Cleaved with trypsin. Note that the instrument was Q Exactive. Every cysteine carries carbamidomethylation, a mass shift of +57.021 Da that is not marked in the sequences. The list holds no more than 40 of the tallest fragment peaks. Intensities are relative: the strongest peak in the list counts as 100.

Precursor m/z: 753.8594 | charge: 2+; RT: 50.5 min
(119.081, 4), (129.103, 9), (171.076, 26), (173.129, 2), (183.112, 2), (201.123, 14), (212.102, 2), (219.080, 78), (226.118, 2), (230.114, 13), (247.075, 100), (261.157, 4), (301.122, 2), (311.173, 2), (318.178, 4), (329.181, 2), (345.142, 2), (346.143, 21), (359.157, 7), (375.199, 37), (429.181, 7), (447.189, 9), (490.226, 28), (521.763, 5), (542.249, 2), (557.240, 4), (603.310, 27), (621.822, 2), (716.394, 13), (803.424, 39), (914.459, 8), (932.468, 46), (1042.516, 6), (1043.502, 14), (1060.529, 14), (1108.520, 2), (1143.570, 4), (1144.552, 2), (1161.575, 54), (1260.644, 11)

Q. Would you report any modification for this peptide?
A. Negative.

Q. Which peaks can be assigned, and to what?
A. 261.157 -> y2; 318.178 -> y3; 375.199 -> y4; 490.226 -> y5; 603.310 -> y6; 716.394 -> y7; 803.424 -> y8; 932.468 -> y9; 1060.529 -> y10; 1161.575 -> y11; 1260.644 -> y12; 247.075 -> b2; 346.143 -> b3; 447.189 -> b4; 129.103 -> y1-H2O; 914.459 -> y9-H2O; 1042.516 -> y10-H2O; 1043.502 -> y10-NH3; 521.763 -> y10-H2O++; 1143.570 -> y11-H2O; 1144.552 -> y11-NH3; 621.822 -> y12-H2O++; 429.181 -> b4-H2O; 557.240 -> b5-H2O; 219.080 -> a2; 173.129 -> int(VT-CO); 183.112 -> int(VT-H2O); 201.123 -> int(VT); 212.102 -> int(TQ-H2O); 230.114 -> int(TQ); 311.173 -> int(VTQ-H2O); 329.181 -> int(VTQ); 345.142 -> int(QES); 359.157 -> int(TQE)

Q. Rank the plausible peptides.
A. DMVTQESLLDGGNK (confidence 99%)

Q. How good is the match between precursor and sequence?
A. The mass error is +0.7 ppm, as the calculated m/z is 753.8589.

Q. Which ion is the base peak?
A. m/z 247.075 represents b2, namely the first 2 residues (DM), charge 1+.

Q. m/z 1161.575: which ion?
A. Peak m/z 1161.575 -> y11: the last 11 residues (TQESLLDGGNK), charge 1+.

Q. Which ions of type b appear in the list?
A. b2, b3 and b4.